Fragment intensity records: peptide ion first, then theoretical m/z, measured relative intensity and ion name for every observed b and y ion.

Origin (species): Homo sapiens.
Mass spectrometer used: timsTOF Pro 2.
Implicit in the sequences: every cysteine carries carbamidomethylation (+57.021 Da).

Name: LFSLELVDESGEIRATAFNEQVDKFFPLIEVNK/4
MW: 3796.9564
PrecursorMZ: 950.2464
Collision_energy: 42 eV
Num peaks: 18
261.160 43 b(2)
348.192 69 b(3)
461.276 34 b(4)
489.267 63 y(4)
590.318 44 b(5)
602.351 100 y(5)
703.403 38 b(6)
715.435 73 y(6)
788.940 68 y(13)²⁺
802.471 31 b(7)
812.488 36 y(7)
917.498 45 b(8)
959.556 62 y(8)
984.017 59 y(16)²⁺
1046.540 40 b(9)
1111.552 67 b(20)²⁺
1333.203 68 y(23)²⁺
1349.746 36 y(11)

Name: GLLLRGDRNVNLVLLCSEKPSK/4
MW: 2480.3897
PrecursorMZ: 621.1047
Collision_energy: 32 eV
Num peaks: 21
331.198 21 y(3)
338.187 46 y(6)²⁺
418.203 18 y(7)²⁺
459.293 36 y(4)
474.745 30 y(8)²⁺
531.287 25 y(9)²⁺
588.335 14 y(5)
604.847 83 b(11)²⁺
661.389 48 b(12)²⁺
675.367 27 y(6)
710.923 100 b(13)²⁺
725.430 24 b(7)
767.465 83 b(14)²⁺
824.007 12 b(15)²⁺
835.398 32 y(7)
904.022 23 b(16)²⁺
948.482 41 y(8)
1012.060 26 b(18)²⁺
1061.566 27 y(9)
1076.107 9 b(19)²⁺
1160.634 17 y(10)

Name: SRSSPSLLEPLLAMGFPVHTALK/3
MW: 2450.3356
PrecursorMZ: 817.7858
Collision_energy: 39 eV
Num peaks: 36
260.197 60 y(2)
358.190 45 b(7)²⁺
383.235 47 y(7)²⁺
414.732 42 b(8)²⁺
432.282 40 y(4)
479.254 47 b(9)²⁺
485.279 30 y(9)²⁺
527.780 83 b(10)²⁺
550.800 41 y(10)²⁺
569.341 23 y(5)
584.322 100 b(11)²⁺
586.318 40 y(11)²⁺
602.289 36 b(6)
640.864 36 b(12)²⁺
642.860 31 y(12)²⁺
668.409 28 y(6)
676.383 46 b(13)²⁺
715.373 48 b(7)
741.903 53 b(14)²⁺
747.929 37 y(14)²⁺
765.462 57 y(7)
770.414 85 b(15)²⁺
828.457 34 b(8)
892.474 39 b(17)²⁺
912.530 49 y(8)
957.500 34 b(9)
969.552 33 y(9)
1010.538 32 b(19)²⁺
1100.592 30 y(10)
1153.122 11 b(22)²⁺
1167.637 38 b(11)
1171.629 30 y(11)
1280.721 38 b(12)
1284.713 16 y(12)
1351.758 26 b(13)
1539.820 13 b(15)

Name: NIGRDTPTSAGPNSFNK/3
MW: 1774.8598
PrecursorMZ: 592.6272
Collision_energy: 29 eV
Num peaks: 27
353.680 39 y(6)²⁺
377.696 25 b(7)²⁺
382.190 37 y(7)²⁺
417.709 35 y(8)²⁺
428.220 29 b(8)²⁺
461.225 20 y(9)²⁺
471.736 30 b(9)²⁺
495.256 22 y(4)
507.254 33 b(10)²⁺
535.765 28 b(11)²⁺
560.275 38 y(11)²⁺
609.299 19 y(5)
641.313 18 b(13)²⁺
657.331 33 b(6)
706.352 51 y(6)
758.363 29 b(15)²⁺
763.373 100 y(7)
774.874 62 y(15)²⁺
831.416 2 y(16)²⁺
834.410 20 y(8)
855.432 12 b(8)
921.442 14 y(9)
942.464 32 b(9)
1013.501 29 b(10)
1022.490 15 y(10)
1070.522 23 b(11)
1119.543 6 y(11)

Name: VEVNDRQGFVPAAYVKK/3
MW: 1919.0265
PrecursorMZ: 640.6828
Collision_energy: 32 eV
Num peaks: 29
229.118 16 b(2)
275.208 23 y(2)
374.276 9 y(3)
388.737 31 y(7)²⁺
438.271 9 y(8)²⁺
442.230 8 b(4)
449.723 11 b(8)²⁺
523.257 16 b(9)²⁺
537.340 8 y(4)
557.257 6 b(5)
572.791 13 b(10)²⁺
608.377 16 y(5)
679.414 35 y(6)
682.396 10 y(12)²⁺
692.354 7 b(13)²⁺
713.358 7 b(6)
739.909 8 y(13)²⁺
773.886 15 b(14)²⁺
776.466 100 y(7)
796.931 20 y(14)²⁺
841.416 6 b(7)
846.465 38 y(15)²⁺
875.535 5 y(8)
898.438 11 b(8)
910.986 18 y(16)²⁺
1022.603 6 y(9)
1045.506 23 b(9)
1079.625 6 y(10)
1144.575 24 b(10)

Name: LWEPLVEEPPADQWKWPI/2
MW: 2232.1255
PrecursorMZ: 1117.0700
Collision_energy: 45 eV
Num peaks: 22
229.155 55 y(2)
300.171 44 b(2)
415.234 70 y(3)
429.213 29 b(3)
526.266 36 b(4)
543.329 54 y(4)
639.350 22 b(5)
729.408 55 y(5)
738.419 36 b(6)
857.467 15 y(6)
867.461 35 b(7)
972.494 29 y(7)
996.504 100 b(8)
1093.556 28 b(9)
1140.584 20 y(9)
1190.609 4 b(10)
1237.636 50 y(10)
1261.646 52 b(11)
1366.679 20 y(11)
1376.673 38 b(12)
1495.722 29 y(12)
1594.790 32 y(13)

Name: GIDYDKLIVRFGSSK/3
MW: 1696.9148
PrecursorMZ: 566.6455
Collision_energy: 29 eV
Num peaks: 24
234.145 21 y(2)
286.140 24 b(3)
378.198 7 y(4)
447.264 13 y(8)²⁺
503.806 20 y(9)²⁺
525.267 12 y(5)
564.230 13 b(5)
567.853 37 y(10)²⁺
587.335 10 b(10)²⁺
625.367 64 y(11)²⁺
681.368 19 y(6)
692.325 5 b(6)
706.898 56 y(12)²⁺
732.896 15 b(13)²⁺
764.412 100 y(13)²⁺
776.412 8 b(14)²⁺
780.436 19 y(7)
805.409 9 b(7)
893.520 19 y(8)
918.493 5 b(8)
1006.604 11 y(9)
1017.562 8 b(9)
1134.699 4 y(10)
1249.726 6 y(11)

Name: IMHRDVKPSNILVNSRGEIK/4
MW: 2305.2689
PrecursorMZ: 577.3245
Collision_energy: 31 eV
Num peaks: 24
327.163 70 b(5)²⁺
382.191 27 b(3)
440.745 89 b(7)²⁺
446.261 86 y(4)
451.756 76 y(8)²⁺
489.271 67 b(8)²⁺
508.298 100 y(9)²⁺
538.292 65 b(4)
564.840 69 y(10)²⁺
589.809 6 b(10)²⁺
621.862 84 y(11)²⁺
646.351 67 b(11)²⁺
653.319 56 b(5)
665.378 62 y(12)²⁺
689.394 46 y(6)
702.893 82 b(12)²⁺
713.904 79 y(13)²⁺
752.387 65 b(6)
752.427 56 b(13)²⁺
803.437 36 y(7)
880.482 20 b(7)
902.505 62 y(8)
1015.589 50 y(9)
1128.674 19 y(10)

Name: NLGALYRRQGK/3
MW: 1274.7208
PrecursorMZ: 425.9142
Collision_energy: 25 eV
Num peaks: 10
285.156 7 b(3)
332.193 10 y(3)
404.233 46 y(6)²⁺
460.775 29 y(7)²⁺
488.294 12 y(4)
496.293 16 y(8)²⁺
524.804 100 y(9)²⁺
565.315 24 b(10)²⁺
581.346 39 y(10)²⁺
807.458 13 y(6)